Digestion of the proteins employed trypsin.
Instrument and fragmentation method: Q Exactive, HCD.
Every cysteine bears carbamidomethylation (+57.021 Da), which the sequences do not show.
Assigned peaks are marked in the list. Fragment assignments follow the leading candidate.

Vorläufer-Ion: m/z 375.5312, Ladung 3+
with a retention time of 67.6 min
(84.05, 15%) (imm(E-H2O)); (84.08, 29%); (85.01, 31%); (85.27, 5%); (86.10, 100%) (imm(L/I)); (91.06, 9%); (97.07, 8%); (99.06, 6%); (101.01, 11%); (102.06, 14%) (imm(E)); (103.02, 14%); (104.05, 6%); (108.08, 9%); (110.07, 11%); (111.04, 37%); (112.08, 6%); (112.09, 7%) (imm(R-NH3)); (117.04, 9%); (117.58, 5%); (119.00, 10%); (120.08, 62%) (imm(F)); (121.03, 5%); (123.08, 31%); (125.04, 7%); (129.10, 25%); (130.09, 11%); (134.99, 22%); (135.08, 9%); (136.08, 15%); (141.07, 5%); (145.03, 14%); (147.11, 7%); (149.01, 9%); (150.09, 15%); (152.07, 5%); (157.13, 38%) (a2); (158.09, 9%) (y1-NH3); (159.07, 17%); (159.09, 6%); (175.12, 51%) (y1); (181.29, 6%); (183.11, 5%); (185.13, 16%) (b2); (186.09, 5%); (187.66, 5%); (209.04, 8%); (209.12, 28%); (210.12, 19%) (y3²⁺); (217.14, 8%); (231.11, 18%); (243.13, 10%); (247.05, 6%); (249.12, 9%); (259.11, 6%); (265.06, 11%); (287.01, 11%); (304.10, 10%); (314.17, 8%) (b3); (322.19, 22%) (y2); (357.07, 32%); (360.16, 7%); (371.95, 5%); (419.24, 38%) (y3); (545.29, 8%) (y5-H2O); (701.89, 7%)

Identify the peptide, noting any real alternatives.
ALEFTGSPFR - 0.90

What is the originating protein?
Hydrazine synthase subunit gamma (kuste2860, Q1Q0T3, Kuenenia stuttgartiensis), residues 192 to 201; the same sequence is also encoded elsewhere (other genes: 2).

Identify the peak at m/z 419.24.
m/z 419.24 is identified as y3, representing the last 3 residues (PFR), charge 1+.

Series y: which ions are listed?
y1, y2 and y3.

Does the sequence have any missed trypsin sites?
The peptide contains none.